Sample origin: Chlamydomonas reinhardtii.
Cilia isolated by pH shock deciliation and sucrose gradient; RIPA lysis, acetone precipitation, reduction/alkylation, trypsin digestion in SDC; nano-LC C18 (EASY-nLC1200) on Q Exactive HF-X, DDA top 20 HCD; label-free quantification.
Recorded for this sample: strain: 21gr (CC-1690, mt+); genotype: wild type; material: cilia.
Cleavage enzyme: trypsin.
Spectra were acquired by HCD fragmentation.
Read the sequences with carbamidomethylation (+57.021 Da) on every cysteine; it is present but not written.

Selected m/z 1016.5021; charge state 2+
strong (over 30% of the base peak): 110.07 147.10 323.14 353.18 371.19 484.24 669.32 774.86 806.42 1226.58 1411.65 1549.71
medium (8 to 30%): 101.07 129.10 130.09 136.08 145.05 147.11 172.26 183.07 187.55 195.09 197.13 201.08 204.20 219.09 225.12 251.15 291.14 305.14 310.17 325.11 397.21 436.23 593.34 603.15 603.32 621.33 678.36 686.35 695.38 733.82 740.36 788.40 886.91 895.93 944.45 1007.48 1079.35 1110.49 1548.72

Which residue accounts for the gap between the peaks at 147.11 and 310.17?
Taking the difference yields 163.06, in agreement with tyrosine (Y), residue mass 163.06.

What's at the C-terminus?
Lysine, K.

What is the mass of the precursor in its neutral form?
2030.990 Da, which is the difference m/z − 1.00728 multiplied by 2.

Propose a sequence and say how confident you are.
1) EIQLHGQPNAGFAGQSSYK	99%

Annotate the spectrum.
imm. Q = 101.07, imm. H = 110.07, y1-H2O = 129.10, y1-NH3 = 130.09, imm. Y = 136.08, y1 = 147.11, int(HG) = 195.09, b2-H2O = 225.12, int(LH) = 251.15, y2 = 310.17, int(HGQ) = 323.14, b3-H2O = 353.18, b3 = 371.19, y3 = 397.21, int(QLHG) = 436.23, y4 = 484.24, a5 = 593.34, b5-H2O = 603.32, b5 = 621.33, y6 = 669.32, b6 = 678.36, y7 = 740.36, y15++ = 774.86, b7-H2O = 788.40, b7 = 806.42, y17-NH3++ = 886.91, y9 = 944.45, prec-H2O++ = 1007.48, y12 = 1226.58, y14 = 1411.65, y15 = 1548.72

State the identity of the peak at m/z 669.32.
Peak at m/z 669.32, assigned y6: the last 6 residues (GQSSYK), charge 1+.

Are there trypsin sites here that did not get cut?
It has none.

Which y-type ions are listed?
y1, y2, y3, y4, y6, y7, y9, y12, y14 and y15.

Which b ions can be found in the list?
b3, b5, b6 and b7.